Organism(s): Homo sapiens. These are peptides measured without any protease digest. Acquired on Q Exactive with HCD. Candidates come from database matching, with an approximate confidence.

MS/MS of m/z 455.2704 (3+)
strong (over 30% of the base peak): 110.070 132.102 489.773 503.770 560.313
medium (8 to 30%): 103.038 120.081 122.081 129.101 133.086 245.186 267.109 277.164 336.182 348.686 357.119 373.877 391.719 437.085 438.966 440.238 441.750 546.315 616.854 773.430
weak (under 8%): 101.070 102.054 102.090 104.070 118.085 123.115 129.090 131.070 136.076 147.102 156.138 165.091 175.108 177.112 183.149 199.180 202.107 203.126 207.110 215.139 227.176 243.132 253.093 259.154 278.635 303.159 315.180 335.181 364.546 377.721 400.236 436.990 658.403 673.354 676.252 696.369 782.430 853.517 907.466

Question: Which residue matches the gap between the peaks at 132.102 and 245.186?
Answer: With a residue mass of 113.084, leucine or isoleucine (L/I) matches the gap of 113.084.

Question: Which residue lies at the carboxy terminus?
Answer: Residue: leucine or isoleucine (L/I).

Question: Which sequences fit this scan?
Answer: HEHRLPHVLLL (confidence 99%)

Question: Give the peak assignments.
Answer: imm(E) at 102.054, imm(H) at 110.070, y1 at 132.102, y2-H2O at 227.176, y2 at 245.186, b2 at 267.109, b8^2+ at 503.770, b9^2+ at 560.313, b10^2+ at 616.854, b5 at 673.354, b7 at 907.466